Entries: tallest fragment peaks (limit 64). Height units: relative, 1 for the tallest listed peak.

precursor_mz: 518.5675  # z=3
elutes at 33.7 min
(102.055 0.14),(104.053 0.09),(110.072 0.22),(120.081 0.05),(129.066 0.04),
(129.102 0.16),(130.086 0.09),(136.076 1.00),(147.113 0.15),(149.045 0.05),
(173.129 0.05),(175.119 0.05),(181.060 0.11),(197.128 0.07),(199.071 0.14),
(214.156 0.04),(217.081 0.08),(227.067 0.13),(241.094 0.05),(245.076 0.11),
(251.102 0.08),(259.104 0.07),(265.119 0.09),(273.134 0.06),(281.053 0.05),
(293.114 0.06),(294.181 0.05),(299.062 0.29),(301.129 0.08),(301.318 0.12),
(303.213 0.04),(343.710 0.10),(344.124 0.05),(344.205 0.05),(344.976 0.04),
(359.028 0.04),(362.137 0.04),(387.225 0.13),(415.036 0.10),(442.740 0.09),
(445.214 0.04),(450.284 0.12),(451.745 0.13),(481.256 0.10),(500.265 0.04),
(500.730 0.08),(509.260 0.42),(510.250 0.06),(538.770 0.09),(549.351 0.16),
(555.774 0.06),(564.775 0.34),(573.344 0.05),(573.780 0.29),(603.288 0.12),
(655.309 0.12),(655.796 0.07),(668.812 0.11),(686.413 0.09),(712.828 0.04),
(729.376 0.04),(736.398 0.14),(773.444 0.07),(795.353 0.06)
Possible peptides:
1) EDYEDESHVFRK: 0.99
Chemical formula: C67H96N18O25; Monoisotopic mass: 1552.6794 Da; Error: +0.8 ppm; Bonds covered: 11 of 11; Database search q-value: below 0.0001; Protein: Intracellular hyaluronan-binding protein 4 (Habp4, Q9JKS5); Residues: 335-346; Protein's organism: Mus musculus
Fragment annotation:
102.055,a1
110.072,imm. H
120.081,imm. F
129.102,y1-H2O
130.086,y1-NH3
136.076,imm. Y
147.113,y1
217.081,a2
227.067,b2-H2O
245.076,b2
265.119,YE-CO internal
293.114,YE internal
303.213,y2
343.710,y5 2+
387.225,y6 2+
442.740,y7-H2O 2+
450.284,y3
451.745,y7 2+
509.260,y8 2+
549.351,y4
564.775,y9-H2O 2+
573.780,y9 2+
655.309,y10 2+
686.413,y5
712.828,y11 2+
773.444,y6

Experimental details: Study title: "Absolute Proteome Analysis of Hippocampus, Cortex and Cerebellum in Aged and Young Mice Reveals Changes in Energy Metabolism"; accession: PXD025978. The sample under study is from Mus musculus. Label-free total protein approach proteomics comparing young (1 month) and aged (22 month) mouse brains. Hippocampus, frontal cortex and cerebellum from five animals per age group were analysed to assess age-related changes in energy metabolism and neurotransmission proteins. Conditions of this sample: strain: C57BL/10J; extract: SDS lysate, MED FASP LysC and trypsin digest. The proteins had been digested by trypsin. Instrument: Q Exactive HF, HCD.